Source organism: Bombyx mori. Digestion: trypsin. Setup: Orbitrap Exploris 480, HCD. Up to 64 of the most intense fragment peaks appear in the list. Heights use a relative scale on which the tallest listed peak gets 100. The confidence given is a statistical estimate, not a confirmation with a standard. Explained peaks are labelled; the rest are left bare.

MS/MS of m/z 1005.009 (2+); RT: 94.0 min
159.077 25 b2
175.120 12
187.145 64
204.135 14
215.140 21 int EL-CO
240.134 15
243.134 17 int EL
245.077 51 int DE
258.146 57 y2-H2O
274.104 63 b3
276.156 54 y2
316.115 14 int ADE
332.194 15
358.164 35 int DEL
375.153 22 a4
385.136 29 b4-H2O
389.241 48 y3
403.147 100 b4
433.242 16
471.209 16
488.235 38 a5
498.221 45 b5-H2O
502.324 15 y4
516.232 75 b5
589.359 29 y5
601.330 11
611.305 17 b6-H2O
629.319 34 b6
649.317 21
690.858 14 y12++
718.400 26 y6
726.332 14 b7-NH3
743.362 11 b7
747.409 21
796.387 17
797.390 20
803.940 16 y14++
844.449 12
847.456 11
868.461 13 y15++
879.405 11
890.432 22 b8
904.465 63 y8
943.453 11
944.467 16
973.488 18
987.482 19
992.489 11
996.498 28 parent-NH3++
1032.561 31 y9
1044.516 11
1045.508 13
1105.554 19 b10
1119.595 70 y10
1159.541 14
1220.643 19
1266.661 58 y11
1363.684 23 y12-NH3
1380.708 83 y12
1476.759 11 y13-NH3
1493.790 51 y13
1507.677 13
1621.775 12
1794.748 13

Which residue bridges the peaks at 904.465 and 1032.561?
Difference 128.096, in line with lysine (K) (residue mass 128.095).

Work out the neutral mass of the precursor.
2008.003 Da [(m/z − 1.00728) × 2].

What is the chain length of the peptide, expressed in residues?
Number of residues: 18.

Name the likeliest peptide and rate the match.
1. SADELLNFSKGEESLLEK	firm, 99%

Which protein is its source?
T-complex protein 1 subunit theta (791084, A1YM11), residues 261 to 278.

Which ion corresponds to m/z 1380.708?
What appears at m/z 1380.708 is y12, namely the last 12 residues (NFSKGEESLLEK), charge 1+.

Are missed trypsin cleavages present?
Cleavage was missed after K10, for a total of 1.

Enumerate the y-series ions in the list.
y2, y3, y4, y5, y6, y8, y9, y10, y11, y12, y13, y14 and y15.